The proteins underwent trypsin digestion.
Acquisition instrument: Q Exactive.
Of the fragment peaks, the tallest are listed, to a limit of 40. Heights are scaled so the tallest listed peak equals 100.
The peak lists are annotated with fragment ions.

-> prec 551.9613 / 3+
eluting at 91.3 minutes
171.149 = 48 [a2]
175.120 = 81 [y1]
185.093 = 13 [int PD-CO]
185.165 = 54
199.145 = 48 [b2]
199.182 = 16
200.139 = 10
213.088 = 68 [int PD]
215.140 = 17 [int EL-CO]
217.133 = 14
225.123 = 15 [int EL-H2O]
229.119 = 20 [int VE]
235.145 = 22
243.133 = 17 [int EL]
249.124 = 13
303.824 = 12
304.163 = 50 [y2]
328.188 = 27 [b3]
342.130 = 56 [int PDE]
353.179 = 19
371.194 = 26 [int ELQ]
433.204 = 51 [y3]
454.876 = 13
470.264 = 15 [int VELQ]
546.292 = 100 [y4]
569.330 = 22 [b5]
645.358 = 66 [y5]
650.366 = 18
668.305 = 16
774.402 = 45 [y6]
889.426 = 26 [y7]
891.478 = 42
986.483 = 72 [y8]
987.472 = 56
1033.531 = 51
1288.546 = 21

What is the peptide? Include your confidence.
VVELQVPDEVLEER
Estimated confidence: 99%

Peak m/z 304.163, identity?
The ion y2 accounts for m/z 304.163: the last 2 residues (ER), charge 1+.

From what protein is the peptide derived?
Adenylate kinase active site lid domain-containing protein (THAPSDRAFT_31809, B8BTZ3, Thalassiosira pseudonana), residues 108 to 121.

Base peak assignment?
mz=546.292; ion=y4; description=the last 4 residues (LEER), charge 1+

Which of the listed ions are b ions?
b2, b3 and b5.